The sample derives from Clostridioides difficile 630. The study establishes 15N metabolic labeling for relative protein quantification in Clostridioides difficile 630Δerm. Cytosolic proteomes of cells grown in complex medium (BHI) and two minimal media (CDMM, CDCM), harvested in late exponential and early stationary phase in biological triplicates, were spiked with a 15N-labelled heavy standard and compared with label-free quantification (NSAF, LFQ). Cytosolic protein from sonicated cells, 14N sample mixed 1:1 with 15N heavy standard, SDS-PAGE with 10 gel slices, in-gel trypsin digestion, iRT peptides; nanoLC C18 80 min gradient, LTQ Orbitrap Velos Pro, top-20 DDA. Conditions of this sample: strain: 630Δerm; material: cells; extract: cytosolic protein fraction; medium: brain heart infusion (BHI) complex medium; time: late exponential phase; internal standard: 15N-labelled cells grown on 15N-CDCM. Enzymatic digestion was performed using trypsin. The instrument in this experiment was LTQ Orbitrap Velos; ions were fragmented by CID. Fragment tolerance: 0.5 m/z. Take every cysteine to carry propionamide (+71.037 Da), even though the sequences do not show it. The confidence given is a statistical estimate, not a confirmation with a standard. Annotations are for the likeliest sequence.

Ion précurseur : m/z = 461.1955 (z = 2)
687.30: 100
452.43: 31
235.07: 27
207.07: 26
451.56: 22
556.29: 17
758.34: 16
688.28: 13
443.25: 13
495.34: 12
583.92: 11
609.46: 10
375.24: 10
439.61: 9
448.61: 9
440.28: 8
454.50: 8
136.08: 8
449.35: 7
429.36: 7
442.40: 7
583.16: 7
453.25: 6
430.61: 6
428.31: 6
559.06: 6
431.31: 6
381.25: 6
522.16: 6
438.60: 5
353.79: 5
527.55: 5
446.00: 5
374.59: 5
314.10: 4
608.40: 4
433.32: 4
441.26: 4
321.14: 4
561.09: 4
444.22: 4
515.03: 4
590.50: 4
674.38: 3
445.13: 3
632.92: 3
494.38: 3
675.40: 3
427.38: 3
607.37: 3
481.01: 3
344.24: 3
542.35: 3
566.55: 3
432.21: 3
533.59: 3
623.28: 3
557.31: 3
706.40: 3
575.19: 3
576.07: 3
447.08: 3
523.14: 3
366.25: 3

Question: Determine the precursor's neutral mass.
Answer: That works out to 920.376 Da: (m/z − 1.00728) × 2.

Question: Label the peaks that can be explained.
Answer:
556.29 y4
687.30 y5 +M
758.34 y6 +A
235.07 b2 +YA
366.25 b3 +M
207.07 a2
452.43 p-H2O++
557.31 y4 isotope
688.28 y5 isotope

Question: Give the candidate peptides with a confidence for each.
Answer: YAMDM[Oxidation]FK
Est. probability: 98%

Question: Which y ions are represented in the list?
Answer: y4, y5 and y6.

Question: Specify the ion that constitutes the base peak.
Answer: The peak at m/z 687.30 comes from y5, that is, the last 5 residues (MDMFK), charge 1+.

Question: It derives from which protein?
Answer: inorganic diphosphatase (ppaC, Q18D73), residues 407 to 413.